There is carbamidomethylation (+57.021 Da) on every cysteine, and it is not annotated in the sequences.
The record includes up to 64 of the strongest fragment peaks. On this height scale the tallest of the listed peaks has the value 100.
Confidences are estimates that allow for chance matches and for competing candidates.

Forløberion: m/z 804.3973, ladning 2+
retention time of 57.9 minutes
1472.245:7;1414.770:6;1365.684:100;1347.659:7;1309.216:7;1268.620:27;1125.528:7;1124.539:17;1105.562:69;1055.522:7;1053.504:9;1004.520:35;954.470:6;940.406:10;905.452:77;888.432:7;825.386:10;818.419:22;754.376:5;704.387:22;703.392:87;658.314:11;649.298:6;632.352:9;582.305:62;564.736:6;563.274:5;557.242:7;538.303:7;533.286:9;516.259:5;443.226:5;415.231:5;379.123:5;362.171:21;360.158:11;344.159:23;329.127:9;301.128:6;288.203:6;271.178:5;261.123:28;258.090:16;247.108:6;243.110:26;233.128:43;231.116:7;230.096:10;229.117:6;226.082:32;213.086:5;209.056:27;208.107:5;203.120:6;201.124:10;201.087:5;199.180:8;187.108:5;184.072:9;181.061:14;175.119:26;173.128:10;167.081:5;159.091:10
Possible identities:
- NQPYTVSDAVNMLR (confidence 0.99)
Calculated mass: 1606.7773 Da | Precursor error: +1.7 ppm | Cleavages seen: 11 of 13 | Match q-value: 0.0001 | From protein: Protein MKT1 (MMYC01_203177, A0A175W2R9) | Species: Madurella mycetomatis | Observed mass: 1606.780 Da | Residues the ladder does not order: N1-Q2, N11-M12
Fragment annotation:
| m/z | ion |
|---|---|
| 173.128 | internal TV-CO |
| 175.119 | y1 |
| 187.108 | internal VS |
| 201.124 | internal TV |
| 226.082 | b2-NH3 |
| 233.128 | internal PY-CO |
| 243.110 | b2 |
| 261.123 | internal PY |
| 271.178 | y2-NH3 |
| 288.203 | y2 |
| 344.159 | internal PYT-H2O |
| 362.171 | internal PYT |
| 516.259 | y4-NH3 |
| 533.286 | y4 |
| 632.352 | y5 |
| 703.392 | y6 |
| 818.419 | y7 |
| 888.432 | y8-NH3 |
| 905.452 | y8 |
| 1004.520 | y9 |
| 1105.562 | y10 |
| 1268.620 | y11 |
| 1365.684 | y12 |

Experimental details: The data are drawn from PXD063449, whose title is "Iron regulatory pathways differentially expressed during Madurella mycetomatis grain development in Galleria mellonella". Sample organism: Madurella mycetomatis. Experimental condition: strain: MM55; material: mycelia; treatment: iron limitation; time: 7 days; medium: iron-deplete yeast nitrogen base with glucose and glutamine, pH 6.5; extract: SDS lysate, FASP tryptic digest. Protease for the digest: trypsin. Fragment spectra were generated by HCD and measured on Q Exactive.